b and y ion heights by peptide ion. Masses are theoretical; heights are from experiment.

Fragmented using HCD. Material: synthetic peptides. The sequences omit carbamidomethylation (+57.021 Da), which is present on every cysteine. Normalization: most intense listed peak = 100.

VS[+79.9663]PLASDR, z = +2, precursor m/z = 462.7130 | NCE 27
175.119 17 = y1;
267.074 36 = b2;
290.146 3 = y2;
329.680 71 = y6++;
377.178 33 = y3;
413.179 2 = y7++;
448.215 100 = y4;
477.211 2 = b4;
561.299 67 = y5;
658.352 85 = y6;
825.350 5 = y7

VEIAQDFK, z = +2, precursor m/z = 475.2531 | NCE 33
147.113 18 = y1;
229.118 96 = b2;
294.181 60 = y2;
304.656 1 = y5++;
342.202 4 = b3;
361.198 1 = y6++;
409.208 34 = y3;
537.267 24 = y4;
608.304 84 = y5;
721.388 100 = y6;
850.430 37 = y7

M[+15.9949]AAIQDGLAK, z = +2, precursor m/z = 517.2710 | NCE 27
147.113 8 = y1;
218.150 12 = y2;
219.080 78 = b2;
290.117 47 = b3;
316.174 1 = y6++;
331.234 2 = y3;
372.716 5 = y7++;
388.255 16 = y4;
403.201 10 = b4;
503.282 22 = y5;
531.260 2 = b5;
631.341 56 = y6;
703.308 1 = b7;
744.425 78 = y7;
815.462 100 = y8;
886.499 22 = y9